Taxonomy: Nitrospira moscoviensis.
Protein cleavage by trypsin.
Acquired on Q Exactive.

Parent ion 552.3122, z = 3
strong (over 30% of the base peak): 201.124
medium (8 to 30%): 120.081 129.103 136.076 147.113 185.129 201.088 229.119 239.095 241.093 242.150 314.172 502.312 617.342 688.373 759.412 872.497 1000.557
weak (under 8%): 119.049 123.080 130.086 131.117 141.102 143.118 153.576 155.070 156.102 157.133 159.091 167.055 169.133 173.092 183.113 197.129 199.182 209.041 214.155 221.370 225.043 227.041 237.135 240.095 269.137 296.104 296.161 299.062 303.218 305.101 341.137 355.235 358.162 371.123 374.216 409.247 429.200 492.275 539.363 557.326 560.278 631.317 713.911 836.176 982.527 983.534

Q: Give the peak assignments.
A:
- 129.103: y1-H2O
- 130.086: y1-NH3
- 147.113: y1
- 157.133: AL-CO internal
- 173.092: EA-CO internal
- 185.129: AL internal
- 201.088: EA internal
- 201.124: a2
- 214.155: LQ-CO internal
- 229.119: b2
- 242.150: LQ internal
- 296.161: LEA-H2O internal
- 303.218: y2
- 314.172: LEA internal
- 355.235: LLQ internal
- 358.162: b3
- 429.200: b4
- 492.275: y9-NH3²⁺
- 502.312: y4
- 557.326: y10²⁺
- 617.342: y5
- 688.373: y6
- 713.911: y13²⁺
- 759.412: y7
- 872.497: y8
- 983.534: y9-NH3
- 1000.557: y9

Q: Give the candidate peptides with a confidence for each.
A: DLEALLQLAADAQRK (confidence 99%)

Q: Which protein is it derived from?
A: Uncharacterized protein (NITMOv2_4574, A0A0K2GK18), residues 85 to 99.

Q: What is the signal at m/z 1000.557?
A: The identity of the m/z 1000.557 peak is y9: the last 9 residues (QLAADAQRK), charge 1+.

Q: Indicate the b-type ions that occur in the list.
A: b2, b3 and b4.

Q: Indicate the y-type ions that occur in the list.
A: y1, y2, y4, y5, y6, y7, y8, y9, y10 and y13.